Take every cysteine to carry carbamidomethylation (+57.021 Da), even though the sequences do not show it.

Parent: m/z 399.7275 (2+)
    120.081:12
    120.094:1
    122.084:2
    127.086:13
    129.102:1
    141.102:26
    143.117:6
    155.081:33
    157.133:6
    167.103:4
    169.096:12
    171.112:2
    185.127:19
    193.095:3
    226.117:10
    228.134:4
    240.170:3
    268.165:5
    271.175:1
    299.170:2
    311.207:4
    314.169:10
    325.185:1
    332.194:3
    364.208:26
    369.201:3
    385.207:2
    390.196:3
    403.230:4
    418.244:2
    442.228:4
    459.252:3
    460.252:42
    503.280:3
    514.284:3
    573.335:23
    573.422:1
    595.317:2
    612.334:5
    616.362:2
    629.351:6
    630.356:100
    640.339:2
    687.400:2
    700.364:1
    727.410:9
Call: APGLGAFR(+10.01)
Est. probability: 0.99
Mods: a heavy SILAC label on R8; Formula: C30[13C]6H57N7[15N]4O9; Share of listed intensity explained: 81%; Cleavages seen: 7 of 7; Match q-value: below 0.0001; Precursor neutral mass: 797.440 Da; Order taken from the database: none
Matched peaks: 120.081 = imm F | 127.086 = internal-PG-CO | 141.102 = a2 | 143.117 = internal-GL-CO | 155.081 = internal-PG | 169.096 = b2 | 171.112 = internal-GL | 185.127 = y1 | 226.117 = b3 | 228.134 = internal-GLG | 268.165 = internal-PGL | 299.170 = internal-GLGA | 325.185 = internal-PGLG | 332.194 = y2 | 364.208 = y7²⁺ | 403.230 = y3 | 460.252 = y4 | 573.335 = y5 | 630.356 = y6 | 727.410 = y7

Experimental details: The material is from Homo sapiens. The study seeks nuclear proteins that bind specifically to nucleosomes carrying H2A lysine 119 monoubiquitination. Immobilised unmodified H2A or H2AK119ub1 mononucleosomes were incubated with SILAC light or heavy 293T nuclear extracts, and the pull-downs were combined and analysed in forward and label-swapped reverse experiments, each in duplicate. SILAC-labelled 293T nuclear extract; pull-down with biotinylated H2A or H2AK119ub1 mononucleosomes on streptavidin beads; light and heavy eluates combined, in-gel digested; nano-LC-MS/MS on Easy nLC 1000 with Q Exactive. The sample: strain: HEK293T; material: nuclear extract pull-down; extract: mononucleosome pull-down, in-gel digest; bait: H2AK119ub1 mononucleosome and unmodified H2A mononucleosome mixed. For digestion, trypsin was used. Instrument: Q Exactive (fragmentation by HCD).